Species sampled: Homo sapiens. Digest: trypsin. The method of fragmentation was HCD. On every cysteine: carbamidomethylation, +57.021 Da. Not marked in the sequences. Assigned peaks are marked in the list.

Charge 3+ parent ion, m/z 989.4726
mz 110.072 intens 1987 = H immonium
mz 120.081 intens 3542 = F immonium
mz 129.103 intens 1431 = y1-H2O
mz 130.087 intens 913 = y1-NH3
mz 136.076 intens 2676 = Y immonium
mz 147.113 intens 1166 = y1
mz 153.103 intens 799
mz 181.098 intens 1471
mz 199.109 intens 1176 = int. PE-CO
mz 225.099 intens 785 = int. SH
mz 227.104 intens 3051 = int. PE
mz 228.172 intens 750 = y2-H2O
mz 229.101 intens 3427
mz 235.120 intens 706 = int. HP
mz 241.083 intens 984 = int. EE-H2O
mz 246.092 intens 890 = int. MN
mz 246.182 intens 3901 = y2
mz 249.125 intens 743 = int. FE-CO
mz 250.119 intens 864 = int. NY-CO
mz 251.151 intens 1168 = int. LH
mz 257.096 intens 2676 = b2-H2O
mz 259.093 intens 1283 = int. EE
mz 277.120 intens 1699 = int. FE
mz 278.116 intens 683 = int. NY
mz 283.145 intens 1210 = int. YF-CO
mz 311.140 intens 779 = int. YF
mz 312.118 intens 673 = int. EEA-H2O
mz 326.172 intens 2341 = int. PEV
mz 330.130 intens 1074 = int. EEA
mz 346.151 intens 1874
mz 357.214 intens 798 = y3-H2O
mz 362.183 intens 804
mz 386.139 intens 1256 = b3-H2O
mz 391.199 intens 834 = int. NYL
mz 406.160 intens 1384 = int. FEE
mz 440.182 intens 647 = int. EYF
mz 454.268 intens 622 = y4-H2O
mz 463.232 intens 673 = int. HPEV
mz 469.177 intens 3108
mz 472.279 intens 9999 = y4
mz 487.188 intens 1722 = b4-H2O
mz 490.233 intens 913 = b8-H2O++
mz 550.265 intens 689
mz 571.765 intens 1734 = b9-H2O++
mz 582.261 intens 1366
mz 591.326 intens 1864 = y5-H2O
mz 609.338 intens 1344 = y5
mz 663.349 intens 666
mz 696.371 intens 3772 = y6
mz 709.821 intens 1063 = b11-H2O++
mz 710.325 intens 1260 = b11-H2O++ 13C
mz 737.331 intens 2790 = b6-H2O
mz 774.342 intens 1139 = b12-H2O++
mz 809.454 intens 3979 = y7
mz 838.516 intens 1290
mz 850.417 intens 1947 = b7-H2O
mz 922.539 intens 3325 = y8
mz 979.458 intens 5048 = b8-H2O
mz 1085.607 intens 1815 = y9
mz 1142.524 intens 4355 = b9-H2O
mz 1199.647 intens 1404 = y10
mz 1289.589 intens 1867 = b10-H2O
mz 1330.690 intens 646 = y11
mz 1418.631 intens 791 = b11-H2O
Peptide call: [Acetyl]-TMETLHLEYFEEAMNYLLSHPEVK
Conf.: good
Close rivals: none close
Modified residues: acetylation on the N-terminus; Precursor error: +2.8 ppm; Protein's organism: Homo sapiens; Precursor neutral mass: 2965.396 Da